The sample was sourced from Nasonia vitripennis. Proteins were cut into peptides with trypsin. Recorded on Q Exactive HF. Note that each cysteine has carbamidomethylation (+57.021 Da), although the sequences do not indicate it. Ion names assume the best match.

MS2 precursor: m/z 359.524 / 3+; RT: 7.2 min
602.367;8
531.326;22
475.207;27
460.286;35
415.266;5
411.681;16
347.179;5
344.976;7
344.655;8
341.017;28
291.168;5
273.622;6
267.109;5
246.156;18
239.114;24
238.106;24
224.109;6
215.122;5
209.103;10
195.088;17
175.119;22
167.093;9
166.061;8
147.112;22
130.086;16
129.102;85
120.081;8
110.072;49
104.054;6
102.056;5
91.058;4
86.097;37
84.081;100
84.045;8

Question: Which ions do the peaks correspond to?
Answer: y1 at 175.119 | y2 at 246.156 | y4 at 460.286 | y5 at 531.326 | y6 at 602.367 | b2 at 209.103 | b4 at 475.207 | b4 2+ at 238.106 | b5 2+ at 273.622 | imm. E-H2O at 84.045 | imm. L/I at 86.097 | imm. E at 102.056 | imm. H at 110.072

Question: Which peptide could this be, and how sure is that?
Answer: {"AHEHAATIAR": "firm, 99%"}

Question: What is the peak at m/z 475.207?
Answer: That peak, m/z 475.207, is b4: the first 4 residues (AHEH), charge 1+.

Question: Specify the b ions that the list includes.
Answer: b2, b4 and b5.

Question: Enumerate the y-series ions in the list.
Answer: y1, y2, y4, y5 and y6.